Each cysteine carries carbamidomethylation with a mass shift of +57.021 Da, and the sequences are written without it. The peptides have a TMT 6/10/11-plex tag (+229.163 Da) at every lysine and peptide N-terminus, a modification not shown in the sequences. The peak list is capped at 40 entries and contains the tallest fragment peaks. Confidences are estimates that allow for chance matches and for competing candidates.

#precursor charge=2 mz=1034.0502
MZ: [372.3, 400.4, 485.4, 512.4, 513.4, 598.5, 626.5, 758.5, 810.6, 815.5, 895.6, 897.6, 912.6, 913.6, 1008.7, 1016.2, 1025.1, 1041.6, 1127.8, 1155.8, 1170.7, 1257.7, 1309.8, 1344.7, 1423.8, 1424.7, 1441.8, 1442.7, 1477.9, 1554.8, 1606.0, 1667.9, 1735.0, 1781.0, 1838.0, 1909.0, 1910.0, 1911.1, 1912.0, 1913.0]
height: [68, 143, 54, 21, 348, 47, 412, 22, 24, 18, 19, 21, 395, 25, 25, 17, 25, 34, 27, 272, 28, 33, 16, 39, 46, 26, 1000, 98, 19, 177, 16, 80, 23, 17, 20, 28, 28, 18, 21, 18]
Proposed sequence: GLLLPSSEEPGPAQEASR
Match confidence: 0.99
Other possibilities: nothing close
Modifications: only the fixed ones | Chemical formula: C86[13C]4H148N23[15N]O31 | Error: +0.6 ppm | Cleavages seen: 14 of 17 | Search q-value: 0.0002 | Protein match: Separin (ESPL1, Q14674) | Protein positions: 1804-1821 | Order not fixed by the main ion series: P12-A13, A16-R18
Annotated peaks: {"y7": 758.5, "y8": 815.5, "y9": 912.6, "y10": 1041.6, "y11": 1170.7, "y12": 1257.7, "y13": 1344.7, "y14": 1441.8, "y15": 1554.8, "y16": 1667.9, "y17": 1781.0, "b2": 400.4, "b3": 513.4, "b4": 626.5, "b6": 810.6, "b7": 897.6, "b9": 1155.8, "b11": 1309.8, "b13": 1477.9, "b14": 1606.0, "b15": 1735.0, "y9-NH3": 895.6, "y10-H2O++": 512.4, "y14-H2O": 1423.8, "b8-H2O": 1008.7, "a2": 372.3, "a3": 485.4, "a4": 598.5, "a9": 1127.8, "precursor-H2O++": 1025.1, "y9 iso1": 913.6, "y14 iso1": 1442.7}

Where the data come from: Derived from Homo sapiens. The sample: run type: fraction series; strain: Jurkat; material: cells; health: T-cell acute lymphoblastic leukemia cell line; time: 4 hours; tmt channels: vehicle (DMSO) x3, ALV1 1 µM, ALV2 1 µM; fraction: 16. Protease for the digest: trypsin. The instrument was Orbitrap Fusion Lumos, and the fragmentation method was CID. The fragment scans are low resolution (about ±0.5 m/z).